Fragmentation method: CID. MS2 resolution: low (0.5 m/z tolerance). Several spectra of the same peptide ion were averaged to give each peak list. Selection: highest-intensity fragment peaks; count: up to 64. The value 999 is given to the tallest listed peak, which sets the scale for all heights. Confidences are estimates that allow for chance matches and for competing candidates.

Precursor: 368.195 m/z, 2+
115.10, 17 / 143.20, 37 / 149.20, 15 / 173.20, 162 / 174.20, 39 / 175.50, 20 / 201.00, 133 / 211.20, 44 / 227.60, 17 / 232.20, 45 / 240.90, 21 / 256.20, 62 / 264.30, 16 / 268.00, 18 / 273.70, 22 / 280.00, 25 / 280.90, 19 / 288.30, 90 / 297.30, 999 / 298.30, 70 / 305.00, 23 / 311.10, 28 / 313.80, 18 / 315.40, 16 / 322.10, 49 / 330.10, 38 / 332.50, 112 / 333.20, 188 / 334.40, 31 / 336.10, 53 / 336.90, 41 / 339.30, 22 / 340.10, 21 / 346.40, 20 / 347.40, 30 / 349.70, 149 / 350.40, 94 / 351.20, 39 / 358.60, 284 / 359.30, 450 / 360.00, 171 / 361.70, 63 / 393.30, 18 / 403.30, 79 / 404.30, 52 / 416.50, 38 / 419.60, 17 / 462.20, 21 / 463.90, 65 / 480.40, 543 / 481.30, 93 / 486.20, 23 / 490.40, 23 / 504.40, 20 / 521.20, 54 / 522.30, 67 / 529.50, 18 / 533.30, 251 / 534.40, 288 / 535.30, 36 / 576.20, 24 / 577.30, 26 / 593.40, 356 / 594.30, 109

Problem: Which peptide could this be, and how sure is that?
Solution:
1. AAIM(+15.99)TGR - 99%

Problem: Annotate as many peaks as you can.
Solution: y_2 = 232.20 | y_3 = 333.20 | y_4 = 480.40 | y_5 = 593.40 | y_5^2 = 297.30 | b_2 = 143.20 | b_3 = 256.20 | b_4 = 403.30 | y_4-H2O = 462.20 | y_5-H2O^2 = 288.30 | parent-H2O^2 = 359.30 | y_4 13C = 481.30 | y_5 13C = 594.30

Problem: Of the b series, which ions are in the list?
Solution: b2, b3 and b4.

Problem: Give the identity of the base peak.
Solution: m/z: 297.30 | Ion: y_5^2 | Description: the last 5 residues (IMTGR), charge 2+

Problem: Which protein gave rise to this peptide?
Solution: Uncharacterized sulfatase YdeN (ydeN, P77318), residues 137 to 143.